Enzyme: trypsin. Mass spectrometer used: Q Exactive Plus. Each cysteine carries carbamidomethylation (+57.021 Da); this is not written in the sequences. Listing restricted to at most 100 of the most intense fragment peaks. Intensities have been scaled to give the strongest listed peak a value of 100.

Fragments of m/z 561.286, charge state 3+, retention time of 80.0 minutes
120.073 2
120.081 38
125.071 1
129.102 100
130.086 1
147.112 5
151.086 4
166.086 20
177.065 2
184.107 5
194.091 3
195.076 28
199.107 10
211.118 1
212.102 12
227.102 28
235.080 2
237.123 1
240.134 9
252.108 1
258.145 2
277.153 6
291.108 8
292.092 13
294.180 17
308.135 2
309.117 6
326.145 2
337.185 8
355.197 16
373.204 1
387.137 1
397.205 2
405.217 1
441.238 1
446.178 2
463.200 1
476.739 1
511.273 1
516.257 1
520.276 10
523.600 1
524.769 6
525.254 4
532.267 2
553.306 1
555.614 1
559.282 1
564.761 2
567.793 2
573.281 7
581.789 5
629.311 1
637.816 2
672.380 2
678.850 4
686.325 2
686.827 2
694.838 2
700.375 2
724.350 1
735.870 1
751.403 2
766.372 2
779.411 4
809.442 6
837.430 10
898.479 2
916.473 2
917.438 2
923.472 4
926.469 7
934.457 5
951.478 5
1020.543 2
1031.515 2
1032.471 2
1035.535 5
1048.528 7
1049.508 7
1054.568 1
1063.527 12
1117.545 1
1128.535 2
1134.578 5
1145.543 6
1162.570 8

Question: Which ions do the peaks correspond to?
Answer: 120.08 = Imm-F | 166.09 = y1 | 184.11 = a2 | 194.09 = b2-H2O | 195.08 = b2-NH3 | 199.11 = internal PE-CO | 212.10 = b2 | 227.10 = internal PE | 240.13 = internal EK-H2O | 252.11 = internal NH | 258.15 = internal EK | 277.15 = y2-NH3 | 294.18 = y2 | 308.14 = b3-H2O | 309.12 = b3-NH3 | 326.15 = b3 | 337.19 = internal PEK-H2O | 355.20 = internal PEK | 397.21 = internal PEGL | 441.24 = internal HFR | 446.18 = b4-NH3 | 463.20 = b4 | 520.28 = y4 | 555.61 = precursor-NH3^3+ | 573.28 = b10-NH3^2+ | 581.79 = b10^2+ | 678.85 = y11^2+ | 686.33 = b12-NH3^2+ | 686.83 = b12-NH3^2+ isotope | 694.84 = b12^2+ | 735.87 = y12^2+ | 766.37 = b6 | 916.47 = y8 | 1032.47 = b9-NH3 | 1054.57 = y9-H2O | 1134.58 = a10 | 1145.54 = b10-NH3 | 1162.57 = b10

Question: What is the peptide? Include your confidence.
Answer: {"NPNHFRPEGLPEKF": 0.99}

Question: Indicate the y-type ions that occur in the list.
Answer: y1, y2, y4, y8, y11 and y12.

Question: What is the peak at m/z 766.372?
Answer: The peak at m/z 766.372 is b6: the first 6 residues (NPNHFR), charge 1+.